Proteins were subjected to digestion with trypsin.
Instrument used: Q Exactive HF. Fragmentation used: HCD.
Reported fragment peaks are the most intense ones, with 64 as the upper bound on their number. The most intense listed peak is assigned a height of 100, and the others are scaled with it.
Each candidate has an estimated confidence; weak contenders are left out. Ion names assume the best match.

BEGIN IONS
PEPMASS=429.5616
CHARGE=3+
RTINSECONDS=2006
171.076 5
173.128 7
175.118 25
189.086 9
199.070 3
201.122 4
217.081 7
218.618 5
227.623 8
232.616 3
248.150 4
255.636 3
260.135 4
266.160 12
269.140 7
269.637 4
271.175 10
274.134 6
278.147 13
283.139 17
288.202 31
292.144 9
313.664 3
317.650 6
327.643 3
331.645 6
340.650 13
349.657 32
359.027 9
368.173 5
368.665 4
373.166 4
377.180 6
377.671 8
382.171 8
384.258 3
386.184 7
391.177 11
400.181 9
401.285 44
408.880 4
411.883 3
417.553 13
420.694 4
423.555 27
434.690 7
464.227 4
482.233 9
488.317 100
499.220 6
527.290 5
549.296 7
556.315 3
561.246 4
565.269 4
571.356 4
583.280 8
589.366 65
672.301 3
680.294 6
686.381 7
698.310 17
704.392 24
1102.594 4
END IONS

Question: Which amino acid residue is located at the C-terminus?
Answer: Arginine, symbol R.

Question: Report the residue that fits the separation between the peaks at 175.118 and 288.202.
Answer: The distance between the peaks is 113.084, which fits the residue mass of leucine or isoleucine (L/I), 113.084.

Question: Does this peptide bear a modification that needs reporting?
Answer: No, there is none to report.

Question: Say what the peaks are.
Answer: 171.076 TS-H2O internal; 173.128 SL-CO internal; 175.118 y1; 189.086 TS internal; 199.070 SE-H2O internal; 201.122 SL internal; 217.081 SE internal; 232.616 b4-H2O^2+; 248.150 b2-H2O; 266.160 b2; 271.175 y2-NH3; 283.139 b5-H2O^2+; 288.202 y2; 292.144 b5^2+; 340.650 b6-H2O^2+; 349.657 b6^2+; 384.258 y3-NH3; 391.177 b7-H2O^2+; 400.181 b7^2+; 401.285 y3; 423.555 parent-H2O^3+; 434.690 b8-H2O^2+; 464.227 b4-H2O; 482.233 b4; 488.317 y4; 565.269 b5-H2O; 571.356 y5-H2O; 583.280 b5; 589.366 y5; 680.294 b6-H2O; 686.381 y6-H2O; 698.310 b6; 704.392 y6

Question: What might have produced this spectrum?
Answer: HKSETDTSLIR - 0.99

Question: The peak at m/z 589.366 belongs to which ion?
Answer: m/z 589.366: y5, the last 5 residues (TSLIR), charge 1+.

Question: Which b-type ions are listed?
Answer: b2, b4, b5, b6 and b7.

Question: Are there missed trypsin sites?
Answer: Cleavage was missed after K2, for a total of 1.